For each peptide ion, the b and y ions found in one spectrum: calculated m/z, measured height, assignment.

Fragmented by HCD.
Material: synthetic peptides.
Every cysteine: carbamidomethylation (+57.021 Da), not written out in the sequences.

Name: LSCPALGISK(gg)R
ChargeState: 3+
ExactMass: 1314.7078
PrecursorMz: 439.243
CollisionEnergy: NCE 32
mz  abundance  Ion
175.119  0.16  y1+
201.123  0.07  b2+
252.648  0.02  y3++
309.190  0.03  y4++
337.701  0.01  y5++
361.154  0.10  b3+
394.243  0.02  y6++
417.257  0.11  y2+
429.761  0.01  y7++
458.207  0.08  b4+
478.288  0.19  y8++
504.289  0.90  y3+
529.244  0.19  b5+
558.303  0.03  y9++
617.373  0.28  y4+
642.328  0.01  b6+
674.394  1.00  y5+
699.349  0.05  b7+
787.478  0.33  y6+
858.516  0.15  y7+
955.568  0.21  y8+
$$$$

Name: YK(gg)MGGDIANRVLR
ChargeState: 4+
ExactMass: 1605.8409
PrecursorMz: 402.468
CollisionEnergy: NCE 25
mz  abundance  Ion
136.074  0.27  immonium Y
175.119  0.04  y1+
203.608  0.03  b2++
281.184  0.01  y7+++
288.203  0.02  y2+
329.211  0.06  y5++
364.730  0.62  y6++
401.221  0.02  y11+++
406.208  0.08  b2+
421.272  0.38  y7++
478.785  0.18  y8++
481.933  0.08  y12+++
507.296  0.26  y9++
535.807  1.00  y10++
537.249  0.03  b3+
594.270  0.02  b4+
601.327  0.53  y11++
651.292  0.02  b5+
766.319  0.09  b6+
$$$$

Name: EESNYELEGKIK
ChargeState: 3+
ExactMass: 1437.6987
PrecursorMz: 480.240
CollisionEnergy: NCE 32
mz  abundance  Ion
147.113  0.33  y1+
223.160  0.08  y4++
259.092  0.10  b2+
260.197  0.29  y2+
287.682  0.02  y5++
344.224  0.08  y6++
346.124  0.01  b3+
388.292  0.08  y3+
445.313  0.79  y4+
460.167  0.07  b4+
490.277  0.19  y8++
547.298  0.07  y9++
574.356  0.93  y5+
590.814  0.13  y10++
623.231  0.11  b5+
687.440  1.00  y6+
816.483  0.40  y7+
979.546  0.19  y8+
$$$$